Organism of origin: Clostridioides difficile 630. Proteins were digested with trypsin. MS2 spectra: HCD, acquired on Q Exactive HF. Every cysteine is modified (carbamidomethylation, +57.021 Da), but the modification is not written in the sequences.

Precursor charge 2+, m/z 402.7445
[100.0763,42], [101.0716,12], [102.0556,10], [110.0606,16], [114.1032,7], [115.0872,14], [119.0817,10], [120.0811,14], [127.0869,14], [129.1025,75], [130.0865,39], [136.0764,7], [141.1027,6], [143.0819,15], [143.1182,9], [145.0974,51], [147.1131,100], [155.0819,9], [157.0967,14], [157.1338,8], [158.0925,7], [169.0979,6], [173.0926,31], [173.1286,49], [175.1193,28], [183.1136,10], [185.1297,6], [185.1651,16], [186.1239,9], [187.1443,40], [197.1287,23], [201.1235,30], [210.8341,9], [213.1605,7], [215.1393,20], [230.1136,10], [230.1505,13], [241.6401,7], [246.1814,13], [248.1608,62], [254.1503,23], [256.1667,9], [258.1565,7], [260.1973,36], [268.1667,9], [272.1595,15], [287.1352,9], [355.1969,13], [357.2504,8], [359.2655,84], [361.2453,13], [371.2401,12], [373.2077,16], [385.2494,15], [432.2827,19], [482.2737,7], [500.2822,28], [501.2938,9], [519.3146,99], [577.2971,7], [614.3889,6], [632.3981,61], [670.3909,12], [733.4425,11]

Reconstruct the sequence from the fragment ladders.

The neutral mass of the precursor (m/z 402.7445, 2+) is 803.474 Da.

Beginning at water plus a proton (19.018), read the y ions from the C-terminus:
y1 147.1131: +128.0953 = K
y2 248.1608: +101.0477 = T
y3 361.2453: +113.0845 = L/I
y4 432.2827: +71.0374 = A
y5 519.3146: +87.0319 = S
y6 632.3981: +113.0835 = L/I
y7 733.4425: +101.0444 = T
Whole peptide (MH+) minus the last y ion: 71.04 = A

From a start of one proton (1.007), the b ions read from the N-terminal end:
b2 173.0926: +172.0853 = a gap consistent with A + T
b4 373.2077: +200.1151 = a gap consistent with L/I + S, or T + V

The matching sequence is ATISAITK, which has a calculated mass of 803.475 Da. The mass differences alone cannot distinguish L from I.

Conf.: 0.99
Matched peaks: 147.1131 (y1) | 248.1608 (y2) | 361.2453 (y3) | 432.2827 (y4) | 519.3146 (y5) | 632.3981 (y6) | 733.4425 (y7) | 173.0926 (b2) | 373.2077 (b4) | 129.1025 (y1-H2O) | 130.0865 (y1-NH3) | 230.1505 (y2-H2O) | 614.3889 (y6-H2O) | 155.0819 (b2-H2O) | 268.1667 (b3-H2O) | 355.1969 (b4-H2O) | 145.0974 (a2) | 157.1338 (internal-AI-CO) | 173.1286 (internal-IS-CO) | 183.1136 (internal-IS-H2O) | 185.1297 (internal-AI) | 187.1443 (internal-TI-CO) | 197.1287 (internal-TI-H2O) | 201.1235 (internal-IS) | 215.1393 (internal-TI) | 254.1503 (internal-ISA-H2O) | 272.1595 (internal-ISA)